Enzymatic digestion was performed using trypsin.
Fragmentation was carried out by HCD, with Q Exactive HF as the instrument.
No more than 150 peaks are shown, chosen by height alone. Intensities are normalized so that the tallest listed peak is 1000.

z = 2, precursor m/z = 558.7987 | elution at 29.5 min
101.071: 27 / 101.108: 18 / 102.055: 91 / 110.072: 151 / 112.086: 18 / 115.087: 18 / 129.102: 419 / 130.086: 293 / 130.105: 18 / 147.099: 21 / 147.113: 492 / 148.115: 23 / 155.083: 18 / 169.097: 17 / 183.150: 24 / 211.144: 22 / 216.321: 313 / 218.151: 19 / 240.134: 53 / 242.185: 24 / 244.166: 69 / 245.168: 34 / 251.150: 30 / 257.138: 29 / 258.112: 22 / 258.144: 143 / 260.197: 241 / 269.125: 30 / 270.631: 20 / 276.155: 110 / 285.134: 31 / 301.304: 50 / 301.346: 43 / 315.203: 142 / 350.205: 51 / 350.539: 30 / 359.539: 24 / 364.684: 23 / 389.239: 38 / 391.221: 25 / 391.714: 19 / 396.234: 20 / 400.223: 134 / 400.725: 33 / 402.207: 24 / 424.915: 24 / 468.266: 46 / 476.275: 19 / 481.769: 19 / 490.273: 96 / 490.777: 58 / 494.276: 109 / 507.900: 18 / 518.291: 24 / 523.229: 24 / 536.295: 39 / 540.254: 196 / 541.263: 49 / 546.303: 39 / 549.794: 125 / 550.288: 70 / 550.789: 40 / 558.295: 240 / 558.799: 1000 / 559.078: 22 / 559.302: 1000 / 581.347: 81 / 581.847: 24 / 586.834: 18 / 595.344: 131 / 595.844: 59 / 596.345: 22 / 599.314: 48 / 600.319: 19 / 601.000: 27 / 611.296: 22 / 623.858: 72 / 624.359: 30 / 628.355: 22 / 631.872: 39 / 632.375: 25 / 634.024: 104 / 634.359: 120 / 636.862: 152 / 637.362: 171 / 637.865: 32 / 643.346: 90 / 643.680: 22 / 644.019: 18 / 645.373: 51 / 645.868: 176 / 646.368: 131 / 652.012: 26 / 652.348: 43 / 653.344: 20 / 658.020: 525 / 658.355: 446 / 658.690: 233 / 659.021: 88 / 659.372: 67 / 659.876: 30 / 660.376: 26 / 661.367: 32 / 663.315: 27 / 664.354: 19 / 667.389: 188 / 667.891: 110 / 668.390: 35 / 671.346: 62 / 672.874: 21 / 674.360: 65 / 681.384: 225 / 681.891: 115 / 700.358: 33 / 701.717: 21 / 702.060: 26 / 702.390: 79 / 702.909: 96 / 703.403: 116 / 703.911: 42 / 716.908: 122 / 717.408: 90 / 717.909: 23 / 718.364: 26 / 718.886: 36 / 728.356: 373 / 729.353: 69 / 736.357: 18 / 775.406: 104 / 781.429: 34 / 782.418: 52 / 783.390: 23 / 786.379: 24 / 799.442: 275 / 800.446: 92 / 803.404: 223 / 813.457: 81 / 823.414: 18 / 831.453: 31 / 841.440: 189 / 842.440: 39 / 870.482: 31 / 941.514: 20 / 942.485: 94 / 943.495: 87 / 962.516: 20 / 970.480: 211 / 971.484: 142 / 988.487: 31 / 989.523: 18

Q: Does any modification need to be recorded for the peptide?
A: None.

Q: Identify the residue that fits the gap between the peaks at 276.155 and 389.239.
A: The distance between the peaks is 113.084, which fits the residue mass of leucine or isoleucine (L/I), 113.084.

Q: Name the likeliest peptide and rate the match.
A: ERLAEEIEK (prob. 99%)

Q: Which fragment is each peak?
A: 101.11 -> imm. K | 102.06 -> a1 | 112.09 -> imm. R-NH3 | 129.10 -> y1-H2O | 130.09 -> y1-NH3 | 130.11 -> y1-H2O M+1 | 147.11 -> y1 | 148.12 -> y1 M+1 | 258.14 -> y2-H2O | 269.13 -> b2-NH3 | 276.16 -> y2 | 364.68 -> b6^2+ | 389.24 -> y3 | 494.28 -> y8^2+ | 549.79 -> prec-H2O^2+ | 550.29 -> prec-NH3^2+ | 550.79 -> prec-NH3^2+ M+1 | 558.80 -> prec^2+ | 559.30 -> prec^2+ M+1 | 599.31 -> b5 | 600.32 -> b5 M+1 | 700.36 -> a6 | 718.36 -> y6 | 728.36 -> b6 | 729.35 -> b6 M+1 | 831.45 -> y7 | 841.44 -> b7 | 842.44 -> b7 M+1 | 942.49 -> a8 | 943.50 -> a8 M+1 | 970.48 -> b8 | 971.48 -> b8 M+1